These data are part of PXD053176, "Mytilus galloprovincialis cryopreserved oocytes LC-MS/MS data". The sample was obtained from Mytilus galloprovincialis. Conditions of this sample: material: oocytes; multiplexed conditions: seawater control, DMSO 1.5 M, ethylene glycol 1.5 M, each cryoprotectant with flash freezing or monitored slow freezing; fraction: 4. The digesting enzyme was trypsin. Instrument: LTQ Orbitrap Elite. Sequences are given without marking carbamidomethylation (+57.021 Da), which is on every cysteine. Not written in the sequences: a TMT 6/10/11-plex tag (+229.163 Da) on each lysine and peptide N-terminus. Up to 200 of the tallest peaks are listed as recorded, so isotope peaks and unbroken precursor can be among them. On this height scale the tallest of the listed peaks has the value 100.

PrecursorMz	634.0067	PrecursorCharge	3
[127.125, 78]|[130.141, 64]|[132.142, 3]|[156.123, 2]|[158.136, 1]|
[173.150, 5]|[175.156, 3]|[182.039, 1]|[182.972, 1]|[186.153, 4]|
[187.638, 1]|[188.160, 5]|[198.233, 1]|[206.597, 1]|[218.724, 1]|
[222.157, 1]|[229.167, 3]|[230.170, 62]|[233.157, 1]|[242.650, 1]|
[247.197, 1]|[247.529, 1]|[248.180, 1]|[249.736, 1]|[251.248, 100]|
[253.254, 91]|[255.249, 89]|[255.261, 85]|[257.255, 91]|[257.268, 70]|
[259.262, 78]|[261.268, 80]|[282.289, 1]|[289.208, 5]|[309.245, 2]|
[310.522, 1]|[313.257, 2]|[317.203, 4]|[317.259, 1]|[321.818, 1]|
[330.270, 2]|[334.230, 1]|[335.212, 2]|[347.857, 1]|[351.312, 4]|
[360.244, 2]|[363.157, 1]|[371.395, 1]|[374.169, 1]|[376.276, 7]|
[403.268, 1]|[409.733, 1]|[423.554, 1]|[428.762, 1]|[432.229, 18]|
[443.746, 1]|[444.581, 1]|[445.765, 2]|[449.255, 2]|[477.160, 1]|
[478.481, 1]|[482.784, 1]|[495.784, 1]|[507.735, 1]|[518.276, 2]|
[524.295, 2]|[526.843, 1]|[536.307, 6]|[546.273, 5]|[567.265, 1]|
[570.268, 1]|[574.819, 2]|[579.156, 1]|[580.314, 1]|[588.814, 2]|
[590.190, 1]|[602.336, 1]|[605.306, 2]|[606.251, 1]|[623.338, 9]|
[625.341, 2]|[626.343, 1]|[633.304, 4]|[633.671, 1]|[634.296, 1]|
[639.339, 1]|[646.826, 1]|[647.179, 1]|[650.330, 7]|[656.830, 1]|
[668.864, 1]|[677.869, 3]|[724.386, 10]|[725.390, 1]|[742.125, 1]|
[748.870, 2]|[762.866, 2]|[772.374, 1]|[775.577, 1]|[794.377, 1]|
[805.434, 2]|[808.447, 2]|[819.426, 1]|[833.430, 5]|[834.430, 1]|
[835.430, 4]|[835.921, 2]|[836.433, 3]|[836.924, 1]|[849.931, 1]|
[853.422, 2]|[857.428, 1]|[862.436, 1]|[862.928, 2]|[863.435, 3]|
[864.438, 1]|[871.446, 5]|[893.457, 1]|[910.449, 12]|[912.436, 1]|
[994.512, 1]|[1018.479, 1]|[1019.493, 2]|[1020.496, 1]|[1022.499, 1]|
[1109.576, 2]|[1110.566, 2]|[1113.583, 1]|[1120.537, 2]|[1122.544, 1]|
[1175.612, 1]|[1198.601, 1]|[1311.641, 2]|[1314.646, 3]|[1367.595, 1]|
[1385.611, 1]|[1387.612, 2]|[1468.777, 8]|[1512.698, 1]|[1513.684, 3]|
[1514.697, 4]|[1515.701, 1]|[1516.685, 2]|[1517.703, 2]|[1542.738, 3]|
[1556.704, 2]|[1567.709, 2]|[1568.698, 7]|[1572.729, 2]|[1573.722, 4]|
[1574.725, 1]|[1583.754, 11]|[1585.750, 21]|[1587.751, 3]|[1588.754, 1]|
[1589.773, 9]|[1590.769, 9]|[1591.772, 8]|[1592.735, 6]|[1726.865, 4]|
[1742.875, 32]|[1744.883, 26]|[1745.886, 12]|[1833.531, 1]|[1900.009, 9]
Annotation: 127.13: reporter ion, 130.14: reporter ion, 230.17: tag ion, 432.23: b2, 910.45: y6, 724.39: y4, 623.34: y3, 1900.01: parent, 1468.78: y9, 376.28: y1, 536.31: y2, 546.27: b3, 289.21: a1, 317.20: b1, 677.87: y8++, 588.81: b7++, 762.87: b10++, 853.42: y5, 518.28: a3, 524.30: b6++, 495.78: b5++, 639.34: b8++, 725.39: y4 isotope, 668.86: y8-H2O++
Proposed peptide: SDNSKGETSCK
Conf.: 90%
Also possible: none
Mods: only the fixed ones; Formula: C69[13C]12H137N18[15N]3O28S; Mass error: +0.3 ppm; Intensity explained: 23%; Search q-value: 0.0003; Protein's organism: Mytilus galloprovincialis; Stretches of unproven order: S4-K5